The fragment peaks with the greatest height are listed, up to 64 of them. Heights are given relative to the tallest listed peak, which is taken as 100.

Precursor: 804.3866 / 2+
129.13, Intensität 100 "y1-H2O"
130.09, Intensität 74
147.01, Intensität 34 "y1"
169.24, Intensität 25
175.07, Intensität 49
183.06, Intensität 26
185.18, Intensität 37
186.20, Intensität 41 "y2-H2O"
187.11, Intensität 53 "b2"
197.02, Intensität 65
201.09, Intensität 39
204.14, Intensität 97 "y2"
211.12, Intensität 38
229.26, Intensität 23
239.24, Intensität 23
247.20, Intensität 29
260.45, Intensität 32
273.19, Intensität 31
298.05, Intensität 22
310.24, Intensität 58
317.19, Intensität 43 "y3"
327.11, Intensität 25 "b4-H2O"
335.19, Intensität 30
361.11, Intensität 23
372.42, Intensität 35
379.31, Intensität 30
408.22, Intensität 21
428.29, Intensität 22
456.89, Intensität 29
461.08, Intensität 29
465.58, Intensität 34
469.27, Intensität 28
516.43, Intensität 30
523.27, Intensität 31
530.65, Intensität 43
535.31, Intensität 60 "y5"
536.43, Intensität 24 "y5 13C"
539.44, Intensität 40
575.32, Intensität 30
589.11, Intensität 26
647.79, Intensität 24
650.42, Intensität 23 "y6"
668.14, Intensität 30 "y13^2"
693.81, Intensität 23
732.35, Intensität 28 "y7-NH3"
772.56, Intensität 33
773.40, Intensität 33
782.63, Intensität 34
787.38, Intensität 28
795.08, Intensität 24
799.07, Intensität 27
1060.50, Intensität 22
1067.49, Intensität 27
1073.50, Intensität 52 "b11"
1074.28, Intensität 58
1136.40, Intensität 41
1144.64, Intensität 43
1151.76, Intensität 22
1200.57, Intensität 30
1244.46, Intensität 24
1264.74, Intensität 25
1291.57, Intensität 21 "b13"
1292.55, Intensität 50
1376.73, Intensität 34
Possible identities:
1) ADSADGREGVDAFLGK [high]
Formula: C67H106N20O26 | Explained intensity: 28% | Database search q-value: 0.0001 | Protein match: Enoyl-CoA hydratase/isomerase (MSMEG_4299, A0R088) | Protein positions: 240-255 | Organism: Mycolicibacterium smegmatis | Residues the ladder does not order: A1-D2, A4-V10, A12-F13

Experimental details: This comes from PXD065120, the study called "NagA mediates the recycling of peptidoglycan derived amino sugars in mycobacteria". The sample material stems from Mycolicibacterium smegmatis. Digestion of the proteins employed trypsin. The instrument used was Orbitrap Fusion. Fragment masses are of low resolution, good to about 0.5 m/z.